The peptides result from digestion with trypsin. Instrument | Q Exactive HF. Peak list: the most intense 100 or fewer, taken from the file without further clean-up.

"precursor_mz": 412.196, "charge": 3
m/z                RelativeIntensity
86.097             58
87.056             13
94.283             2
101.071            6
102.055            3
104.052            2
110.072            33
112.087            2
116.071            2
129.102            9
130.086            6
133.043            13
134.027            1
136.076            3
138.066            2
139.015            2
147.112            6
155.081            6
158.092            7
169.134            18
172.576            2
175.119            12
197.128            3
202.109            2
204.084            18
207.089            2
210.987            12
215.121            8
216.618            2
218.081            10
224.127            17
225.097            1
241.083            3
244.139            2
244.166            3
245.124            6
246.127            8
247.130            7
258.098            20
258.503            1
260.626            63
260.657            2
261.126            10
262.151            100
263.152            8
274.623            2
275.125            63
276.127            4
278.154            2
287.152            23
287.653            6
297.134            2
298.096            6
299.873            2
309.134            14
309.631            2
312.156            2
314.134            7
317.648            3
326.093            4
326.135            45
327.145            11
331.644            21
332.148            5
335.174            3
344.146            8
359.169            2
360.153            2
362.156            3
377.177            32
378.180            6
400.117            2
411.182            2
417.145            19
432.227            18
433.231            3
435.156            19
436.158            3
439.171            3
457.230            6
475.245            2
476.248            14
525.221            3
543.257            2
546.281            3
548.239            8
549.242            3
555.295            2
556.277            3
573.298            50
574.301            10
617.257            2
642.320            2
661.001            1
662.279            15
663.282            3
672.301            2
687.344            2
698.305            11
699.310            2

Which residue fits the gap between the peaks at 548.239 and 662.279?
The two peaks differ by 114.040; this matches asparagine (N), residue mass 114.043.

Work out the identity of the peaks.
mz,ion
86.10,imm(L/I)
87.06,imm(N)
110.07,imm(H)
112.09,imm(R-17)
133.04,imm(C(cam))
138.07,b2(2+)
158.09,y1-17
169.13,int(PV-28)
175.12,y1
197.13,int(PV)
218.08,b3(2+)
244.14,y2-18
245.12,y2-17
262.15,y2
263.15,y2 isotope
274.62,b4(2+)
275.13,b2
276.13,b2 isotope
287.15,y5(2+)
287.65,y5(2+) isotope
298.10,int(HC(+57.02))
312.16,int(PVD)
331.64,b5(2+)
332.15,b5(2+) isotope
359.17,y3-18
360.15,y3-17
377.18,y3
378.18,y3 isotope
411.18,int(HC(+57.02)I)
417.15,b3-18
435.16,b3
436.16,b3 isotope
476.25,y4
525.22,int(HC(+57.02)IN)
548.24,b4
549.24,b4 isotope
556.28,y5-17
573.30,y5
574.30,y5 isotope
662.28,b5
663.28,b5 isotope
687.34,y6

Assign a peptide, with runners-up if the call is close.
1. HHC(+57.02)INPVDSR (confident, 99%)
Probably co-isolated: HHSIAQEPGMK, charge 3, m/z 412.20; its peaks: y1 147.11, y2 278.15, y3 335.17, b3 362.16, y4 432.23, b5 546.28